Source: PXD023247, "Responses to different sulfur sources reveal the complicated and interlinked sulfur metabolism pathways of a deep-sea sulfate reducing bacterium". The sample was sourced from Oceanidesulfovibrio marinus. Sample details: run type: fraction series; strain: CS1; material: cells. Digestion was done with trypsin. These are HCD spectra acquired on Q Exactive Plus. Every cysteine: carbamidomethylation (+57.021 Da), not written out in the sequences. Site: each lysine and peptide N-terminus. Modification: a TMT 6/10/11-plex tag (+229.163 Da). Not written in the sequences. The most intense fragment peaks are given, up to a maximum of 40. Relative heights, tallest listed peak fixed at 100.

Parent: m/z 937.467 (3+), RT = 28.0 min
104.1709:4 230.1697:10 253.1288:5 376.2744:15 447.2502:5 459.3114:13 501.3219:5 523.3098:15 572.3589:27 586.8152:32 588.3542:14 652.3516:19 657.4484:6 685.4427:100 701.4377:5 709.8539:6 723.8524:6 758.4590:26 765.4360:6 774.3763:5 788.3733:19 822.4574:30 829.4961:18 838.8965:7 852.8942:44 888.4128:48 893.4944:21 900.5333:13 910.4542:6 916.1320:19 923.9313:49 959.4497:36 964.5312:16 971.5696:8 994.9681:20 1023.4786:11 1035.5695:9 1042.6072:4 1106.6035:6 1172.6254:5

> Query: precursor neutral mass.
Neutral mass = 3 × (m/z − 1.00728) = 2809.379 Da.

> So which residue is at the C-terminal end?
Lysine, symbol K.

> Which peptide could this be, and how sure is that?
VRPNPTYDNCEEAAAAGLEM[Oxidation]K (secure, 99%)

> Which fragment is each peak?
230.17 = whole tag, 376.27 = y1, 447.25 = y6²⁺, 459.31 = y2-CH4SO, 523.31 = y2, 586.82 = b8²⁺, 588.35 = y3-CH4SO, 652.35 = y3, 701.44 = y4-CH4SO, 723.85 = b10²⁺, 758.46 = y5-CH4SO, 765.44 = y4, 788.37 = b11²⁺, 822.46 = y5, 829.50 = y6-CH4SO, 852.89 = b12²⁺, 888.41 = b13²⁺, 893.49 = y6, 900.53 = y7-CH4SO, 916.13 = p-CH4SO³⁺, 923.93 = b14²⁺, 959.45 = b15²⁺, 964.53 = y7, 971.57 = y8-CH4SO, 994.97 = b16²⁺, 1023.48 = b17²⁺, 1035.57 = y8, 1042.61 = y9-CH4SO, 1106.60 = y9, 1172.63 = b8

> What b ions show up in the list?
b8, b10, b11, b12, b13, b14, b15, b16 and b17.

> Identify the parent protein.
Alcohol dehydrogenase (DQK91_04400, A0A6P1ZLB7), residues 83 to 103.